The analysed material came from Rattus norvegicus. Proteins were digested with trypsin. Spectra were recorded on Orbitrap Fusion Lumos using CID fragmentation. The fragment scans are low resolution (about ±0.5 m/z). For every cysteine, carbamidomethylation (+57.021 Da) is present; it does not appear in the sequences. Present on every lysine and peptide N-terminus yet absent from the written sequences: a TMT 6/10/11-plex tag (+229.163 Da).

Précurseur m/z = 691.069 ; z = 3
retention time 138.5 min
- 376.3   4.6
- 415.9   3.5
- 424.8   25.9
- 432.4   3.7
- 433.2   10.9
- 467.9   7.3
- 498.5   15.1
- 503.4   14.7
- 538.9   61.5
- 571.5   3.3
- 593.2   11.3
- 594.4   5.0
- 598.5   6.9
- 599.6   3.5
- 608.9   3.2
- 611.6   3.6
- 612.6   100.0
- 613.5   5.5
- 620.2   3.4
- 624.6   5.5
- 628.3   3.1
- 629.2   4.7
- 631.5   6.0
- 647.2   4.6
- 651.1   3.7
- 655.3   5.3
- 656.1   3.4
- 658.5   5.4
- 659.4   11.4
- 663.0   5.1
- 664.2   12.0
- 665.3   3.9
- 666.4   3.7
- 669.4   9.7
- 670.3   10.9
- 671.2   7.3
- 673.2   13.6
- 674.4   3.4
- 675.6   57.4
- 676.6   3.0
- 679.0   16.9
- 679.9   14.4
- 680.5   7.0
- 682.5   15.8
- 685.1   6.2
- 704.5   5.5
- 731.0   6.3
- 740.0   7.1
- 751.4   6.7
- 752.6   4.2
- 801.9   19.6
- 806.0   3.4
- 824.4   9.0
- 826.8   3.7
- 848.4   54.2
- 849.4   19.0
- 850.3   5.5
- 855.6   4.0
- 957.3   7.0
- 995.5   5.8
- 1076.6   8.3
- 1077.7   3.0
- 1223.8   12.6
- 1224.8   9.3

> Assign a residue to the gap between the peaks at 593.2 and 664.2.
Observed difference: 71.0. Matching residue: alanine (A). Residue mass: 71.0.

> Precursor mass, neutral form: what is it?
M = (m/z − 1.00728) × 3 = 2070.185 Da.

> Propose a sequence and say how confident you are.
KYLAAAFPSACGK
ID confidence: 0.99
Other contenders: n/a

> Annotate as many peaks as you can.
433.2 y(2) | 593.2 y(3) | 664.2 y(4) | 751.4 y(5) | 424.8 y(6) 2+ | 995.5 y(7) | 498.5 y(7) 2+ | 503.4 b(5) 2+ | 1076.6 b(6) | 538.9 b(6) 2+ | 1223.8 b(7) | 612.6 b(7) 2+ | 704.5 b(9) 2+ | 740.0 b(10) 2+ | 848.4 y(6) or b(12) 2+ | 665.3 y(4) iso1 | 752.6 y(5) iso1 | 1077.7 b(6) iso1 | 1224.8 b(7) iso1

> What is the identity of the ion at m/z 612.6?
m/z 612.6 is due to b(7) 2+, that is, the first 7 residues (KYLAAAF), charge 2+.

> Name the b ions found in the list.
b5, b6, b7, b9 and b10.

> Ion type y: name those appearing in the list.
y2, y3, y4, y5, y6 and y7.

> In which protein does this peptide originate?
Phosphoenolpyruvate carboxykinase, cytosolic [GTP] (Pck1, P07379), residues 278 to 290.